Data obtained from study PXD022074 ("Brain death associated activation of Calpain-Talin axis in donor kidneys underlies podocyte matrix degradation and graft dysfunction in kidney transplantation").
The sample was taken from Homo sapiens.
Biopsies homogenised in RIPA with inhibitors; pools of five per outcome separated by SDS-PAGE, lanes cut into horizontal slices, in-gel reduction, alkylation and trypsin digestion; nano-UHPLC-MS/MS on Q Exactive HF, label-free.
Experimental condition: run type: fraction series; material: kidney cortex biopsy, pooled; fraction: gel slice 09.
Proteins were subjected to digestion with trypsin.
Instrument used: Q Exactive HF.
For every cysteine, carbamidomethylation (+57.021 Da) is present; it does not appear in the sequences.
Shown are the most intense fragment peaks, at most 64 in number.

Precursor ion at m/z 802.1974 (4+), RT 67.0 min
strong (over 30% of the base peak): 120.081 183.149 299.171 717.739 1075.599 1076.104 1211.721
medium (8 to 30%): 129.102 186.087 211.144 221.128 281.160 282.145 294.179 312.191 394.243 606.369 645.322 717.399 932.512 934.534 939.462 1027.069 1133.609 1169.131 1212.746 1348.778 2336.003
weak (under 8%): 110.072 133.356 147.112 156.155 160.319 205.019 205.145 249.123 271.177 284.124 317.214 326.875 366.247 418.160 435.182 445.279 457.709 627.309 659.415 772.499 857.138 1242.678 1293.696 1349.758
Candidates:
1. QGLLPLTFADPADYNKIHPVDKLTIQGLK (90%)
Modifications: none
Theoretical neutral mass: 3204.7547 Da
Precursor error: +1.8 ppm
Matched intensity: 79%
Cleavages seen: 11 of 28
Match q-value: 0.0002
Protein's organism: Homo sapiens
Interpreted peaks: 299.171 -> b3; 1076.104 -> y19^2+ 13C; 1075.599 -> y19^2+; 120.081 -> imm F; 183.149 -> internal-LP-CO; 717.739 -> y19^3+ 13C; 1211.721 -> y11; 312.191 -> internal-PLT; 717.399 -> y19^3+; 211.144 -> internal-LP; 645.322 -> internal-PLTFAD; 606.369 -> y11^2+; 186.087 -> b2; 221.128 -> internal-TF-CO; 282.145 -> b3-NH3; 394.243 -> b4-H2O; 281.160 -> b3-H2O; 129.102 -> y1-H2O; 1348.778 -> y12; 294.179 -> internal-PLT-H2O; 1027.069 -> y18^2+; 445.279 -> y4; 284.124 -> internal-ADP; 659.415 -> y6; 110.072 -> imm H; 249.123 -> internal-TF; 317.214 -> y3; 271.177 -> a3; 772.499 -> y7; 147.112 -> y1